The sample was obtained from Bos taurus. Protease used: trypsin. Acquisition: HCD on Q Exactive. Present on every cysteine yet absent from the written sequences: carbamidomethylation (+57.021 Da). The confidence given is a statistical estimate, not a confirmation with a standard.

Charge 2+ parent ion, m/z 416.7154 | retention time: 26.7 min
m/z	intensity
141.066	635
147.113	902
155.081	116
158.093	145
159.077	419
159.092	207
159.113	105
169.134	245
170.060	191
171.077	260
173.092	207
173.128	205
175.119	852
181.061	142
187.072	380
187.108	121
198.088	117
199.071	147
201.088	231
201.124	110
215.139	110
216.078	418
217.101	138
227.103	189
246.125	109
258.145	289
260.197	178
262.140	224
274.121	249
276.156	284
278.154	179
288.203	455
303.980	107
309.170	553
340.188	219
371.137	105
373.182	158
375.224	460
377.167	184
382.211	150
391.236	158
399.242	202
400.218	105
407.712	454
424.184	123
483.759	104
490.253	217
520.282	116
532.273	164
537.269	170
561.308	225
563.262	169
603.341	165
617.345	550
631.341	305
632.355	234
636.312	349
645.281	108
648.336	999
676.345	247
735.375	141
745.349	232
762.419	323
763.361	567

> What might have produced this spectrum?
#1 QSPELMK (99%)

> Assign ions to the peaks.
147.113 → y1
278.154 → y2
391.236 → y3
520.282 → y4
309.170 → y5 2+
198.088 → b2-H2O
199.071 → b2-NH3
424.184 → b4-H2O
537.269 → b5-H2O
407.712 → p-H2O 2+
340.188 → int PEL